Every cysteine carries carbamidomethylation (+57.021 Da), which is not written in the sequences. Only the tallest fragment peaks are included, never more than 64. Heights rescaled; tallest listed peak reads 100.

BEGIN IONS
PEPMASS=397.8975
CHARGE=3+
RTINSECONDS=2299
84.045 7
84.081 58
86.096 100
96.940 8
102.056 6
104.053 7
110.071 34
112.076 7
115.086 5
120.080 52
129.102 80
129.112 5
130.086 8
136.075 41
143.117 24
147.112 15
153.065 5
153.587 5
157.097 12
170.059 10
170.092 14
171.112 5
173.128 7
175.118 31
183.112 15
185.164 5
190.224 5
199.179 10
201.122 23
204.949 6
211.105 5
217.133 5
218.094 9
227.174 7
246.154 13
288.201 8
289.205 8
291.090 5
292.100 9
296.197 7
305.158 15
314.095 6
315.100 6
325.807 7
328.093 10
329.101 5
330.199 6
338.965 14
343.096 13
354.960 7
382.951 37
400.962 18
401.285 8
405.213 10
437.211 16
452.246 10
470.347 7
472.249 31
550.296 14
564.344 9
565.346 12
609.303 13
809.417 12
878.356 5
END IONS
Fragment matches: y1 (175.118), y2 (246.154), y4 (472.249), y5 (609.303), y5++ (305.158), y7 (809.417), y7++ (405.213), b2 (157.097), a2 (129.102), imm(E-H2O) (84.045), imm(L/I) (86.096), imm(E) (102.056), imm(H) (110.071), imm(R) (129.112)
Peptide: GVILSIHPEAR
Confidence: secure
Mods: none; Calculated mass: 1190.6772 Da; Mass error: -5.4 ppm; Cleavages seen: 6 of 10; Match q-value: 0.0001; Source protein: Adenosyl-chloride synthase (NITMOv2_3319, A0A0K2GGF8); Position in protein: 26-36; Protein's organism: Nitrospira moscoviensis; Measured neutral mass: 1190.671 Da; Residues the ladder does not order: G1-V2, S5-I6, P8-E9

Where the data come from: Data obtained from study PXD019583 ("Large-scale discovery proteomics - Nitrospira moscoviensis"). The sample material stems from Nitrospira moscoviensis. Sample conditions: run type: fraction series; strain: M-1; genome: NZ_CP011801.1; material: cells; medium: NOB mineral salts medium with nitrite; setting: membrane bioreactor, steady state; extract: soluble protein fraction, high pH reversed-phase fractionated; fraction: high pH fraction 4. Digestion of the proteins employed trypsin. Analysis was carried out on Q Exactive.